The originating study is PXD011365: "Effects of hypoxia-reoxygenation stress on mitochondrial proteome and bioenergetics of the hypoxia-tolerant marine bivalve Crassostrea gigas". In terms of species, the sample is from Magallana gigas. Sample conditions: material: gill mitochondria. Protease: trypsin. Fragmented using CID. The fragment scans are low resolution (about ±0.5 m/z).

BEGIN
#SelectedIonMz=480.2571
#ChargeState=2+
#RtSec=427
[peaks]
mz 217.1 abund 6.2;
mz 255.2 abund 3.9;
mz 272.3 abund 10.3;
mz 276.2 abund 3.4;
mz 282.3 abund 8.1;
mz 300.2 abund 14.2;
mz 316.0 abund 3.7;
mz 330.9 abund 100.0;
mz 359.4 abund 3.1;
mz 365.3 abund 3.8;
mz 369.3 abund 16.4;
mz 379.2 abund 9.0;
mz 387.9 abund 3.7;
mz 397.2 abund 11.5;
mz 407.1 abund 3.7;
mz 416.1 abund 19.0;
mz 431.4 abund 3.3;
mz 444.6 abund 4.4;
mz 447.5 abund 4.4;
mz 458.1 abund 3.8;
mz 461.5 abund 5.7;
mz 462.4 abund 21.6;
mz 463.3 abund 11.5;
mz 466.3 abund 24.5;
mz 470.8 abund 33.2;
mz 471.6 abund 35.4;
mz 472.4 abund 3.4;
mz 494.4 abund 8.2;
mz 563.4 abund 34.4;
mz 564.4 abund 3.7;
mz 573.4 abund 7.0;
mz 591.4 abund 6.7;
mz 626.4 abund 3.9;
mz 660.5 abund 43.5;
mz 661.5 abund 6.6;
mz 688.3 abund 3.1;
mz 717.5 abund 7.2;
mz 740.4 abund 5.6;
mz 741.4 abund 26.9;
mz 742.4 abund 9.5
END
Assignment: AGGGGPPPPPR
Certainty: 99%
Not ruled out: -
PTMs: none
Error: +1.2 ppm
Matched intensity: 67%
Bond coverage: 7 of 10
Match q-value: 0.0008
Taxon: Magallana gigas
Measured neutral mass: 958.500 Da
Peak identities: y2-NH3 = 255.2, y2 = 272.3, y5++ or b5-H2O = 282.3, b5 = 300.2, y6++ = 330.9, y7++ = 359.4, y3 = 369.3, b6-H2O = 379.2, y8++ = 387.9, b6 = 397.2, y4 = 466.3, precursor-H2O++ = 471.6, b7 = 494.4, y5 = 563.4, y5 M+1 = 564.4, b8-H2O = 573.4, b8 = 591.4, y6 = 660.5, y6 M+1 = 661.5, b9 = 688.3, y7 = 717.5